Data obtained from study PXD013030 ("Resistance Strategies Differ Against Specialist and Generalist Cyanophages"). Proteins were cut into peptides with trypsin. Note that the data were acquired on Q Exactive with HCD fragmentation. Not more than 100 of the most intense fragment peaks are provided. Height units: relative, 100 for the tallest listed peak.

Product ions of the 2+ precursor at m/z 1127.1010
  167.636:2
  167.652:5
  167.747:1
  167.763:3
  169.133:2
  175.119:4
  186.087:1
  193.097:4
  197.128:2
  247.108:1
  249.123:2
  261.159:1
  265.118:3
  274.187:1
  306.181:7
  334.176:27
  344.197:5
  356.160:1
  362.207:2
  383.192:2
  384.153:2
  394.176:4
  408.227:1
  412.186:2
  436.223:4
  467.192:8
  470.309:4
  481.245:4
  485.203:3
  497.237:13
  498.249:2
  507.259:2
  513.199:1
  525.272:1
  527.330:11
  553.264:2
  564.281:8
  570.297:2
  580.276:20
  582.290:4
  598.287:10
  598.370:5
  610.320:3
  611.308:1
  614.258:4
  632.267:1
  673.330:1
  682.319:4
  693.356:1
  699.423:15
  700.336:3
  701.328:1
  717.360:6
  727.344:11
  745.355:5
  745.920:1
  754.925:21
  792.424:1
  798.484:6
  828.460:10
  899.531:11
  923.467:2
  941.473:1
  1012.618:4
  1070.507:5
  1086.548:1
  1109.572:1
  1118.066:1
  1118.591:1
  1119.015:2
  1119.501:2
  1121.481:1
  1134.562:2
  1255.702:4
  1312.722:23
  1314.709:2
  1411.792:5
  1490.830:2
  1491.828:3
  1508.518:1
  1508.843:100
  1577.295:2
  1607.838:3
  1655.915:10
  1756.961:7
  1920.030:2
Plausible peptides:
1. [+57.0215]-LYYTFPVGENLTVTAGPVVR | moderate
Fragment assignments:
y1	175.12
y2	274.19
y4	470.31
y5	527.33
y6	598.37
y8	798.48
y9	899.53
y10	1012.62
y12	1255.70
y13	1312.72
y14	1411.79
y15	1508.84
y15(2+)	754.93
y16	1655.92
y16(2+)	828.46
y17	1756.96
y18	1920.03
b2	334.18
b3	497.24
b4	598.29
b5	745.36
b7	941.47
y15-H2O	1490.83
y15-NH3	1491.83
y15-H2O(2+)	745.92
b4-H2O	580.28
b5-H2O	727.34
b7-H2O	923.47
a2	306.18
a5	717.36
precursor-NH3(2+)	1118.59
int(PV-CO)	169.13
int(PV)	197.13
int(YT-H2O)	247.11
int(TF)	249.12
int(YT)	265.12
int(FPV)	344.20
int(PVGE)	383.19
int(YTF-H2O)	394.18
int(YTF)	412.19
int(PVGENL)	610.32